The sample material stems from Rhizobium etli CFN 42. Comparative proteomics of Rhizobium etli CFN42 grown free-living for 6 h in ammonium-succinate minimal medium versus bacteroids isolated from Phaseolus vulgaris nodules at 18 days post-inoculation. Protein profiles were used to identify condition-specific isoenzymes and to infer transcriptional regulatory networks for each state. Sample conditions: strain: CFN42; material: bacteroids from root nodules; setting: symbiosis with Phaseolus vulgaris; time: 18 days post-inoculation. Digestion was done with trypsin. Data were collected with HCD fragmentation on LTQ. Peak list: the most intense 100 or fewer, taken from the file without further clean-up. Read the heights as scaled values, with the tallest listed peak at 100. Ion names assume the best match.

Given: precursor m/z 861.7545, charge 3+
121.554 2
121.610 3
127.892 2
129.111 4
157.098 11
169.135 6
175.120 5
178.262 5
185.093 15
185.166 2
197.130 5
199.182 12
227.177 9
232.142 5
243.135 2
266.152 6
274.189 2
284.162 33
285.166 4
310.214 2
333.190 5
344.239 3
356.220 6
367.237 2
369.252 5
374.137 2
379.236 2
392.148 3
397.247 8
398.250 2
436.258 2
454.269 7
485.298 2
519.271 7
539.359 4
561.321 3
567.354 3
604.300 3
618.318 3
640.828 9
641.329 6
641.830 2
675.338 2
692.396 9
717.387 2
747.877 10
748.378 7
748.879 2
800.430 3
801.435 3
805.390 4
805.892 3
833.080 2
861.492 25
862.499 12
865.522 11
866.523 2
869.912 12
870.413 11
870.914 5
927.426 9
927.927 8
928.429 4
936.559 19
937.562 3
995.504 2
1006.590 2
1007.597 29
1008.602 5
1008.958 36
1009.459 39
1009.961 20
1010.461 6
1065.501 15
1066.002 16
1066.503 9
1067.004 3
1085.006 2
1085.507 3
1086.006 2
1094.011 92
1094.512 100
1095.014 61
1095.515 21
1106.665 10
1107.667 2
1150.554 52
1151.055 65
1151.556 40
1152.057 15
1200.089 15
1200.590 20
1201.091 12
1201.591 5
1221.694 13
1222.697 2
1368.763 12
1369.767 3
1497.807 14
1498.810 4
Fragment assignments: 175.120 -> y1 +R; 561.321 -> y5; 995.504 -> y9; 640.828 -> y11²⁺ +RE; 747.877 -> y13²⁺ +VD; 805.390 -> y14²⁺ +D; 869.912 -> y15²⁺ +E; 927.426 -> y16²⁺ +D; 1008.958 -> y17²⁺ +Y; 1065.501 -> y18²⁺ +I; 1094.011 -> y19²⁺ +G; 1150.554 -> y20²⁺ +L; 1200.089 -> y21²⁺ +V; 185.093 -> b2 +SP; 284.162 -> b3 +V; 397.247 -> b4 +L; 454.269 -> b5 +G; 567.354 -> b6 +I; 1085.006 -> y19-H2O²⁺; 1085.507 -> y19-NH3²⁺; 266.152 -> b3-H2O; 379.236 -> b4-H2O; 436.258 -> b5-H2O; 157.098 -> a2; 369.252 -> a4; 539.359 -> a6; 169.135 -> internal-PV-CO; 197.130 -> internal-PV; 310.214 -> internal-PVL; 367.237 -> internal-PVLG; 285.166 -> b3 M+1; 398.250 -> b4 M+1; 641.329 -> y11²⁺ M+1; 641.830 -> y11²⁺ M+2; 748.378 -> y13²⁺ M+1; 748.879 -> y13²⁺ M+2; 805.892 -> y14²⁺ M+1; 870.413 -> y15²⁺ M+1; 870.914 -> y15²⁺ M+2; 927.927 -> y16²⁺ M+1; 928.429 -> y16²⁺ M+2; 1009.459 -> y17²⁺ M+1; 1009.961 -> y17²⁺ M+2; 1010.461 -> y17²⁺ M+3; 1066.002 -> y18²⁺ M+1; 1066.503 -> y18²⁺ M+2; 1067.004 -> y18²⁺ M+3; 1086.006 -> y19-NH3²⁺ M+1; 1094.512 -> y19²⁺ M+1; 1095.014 -> y19²⁺ M+2; 1095.515 -> y19²⁺ M+3; 1151.055 -> y20²⁺ M+1; 1151.556 -> y20²⁺ M+2; 1152.057 -> y20²⁺ M+3; 1200.590 -> y21²⁺ M+1; 1201.091 -> y21²⁺ M+2; 1201.591 -> y21²⁺ M+3
Possible peptides: {"SPVLGIYDEDVDRESAFEMLAAR": "99%"}
Formula: C112H175N29O39S
Precursor mass error: +3.6 ppm
Backbone bonds with an ion: 13 of 22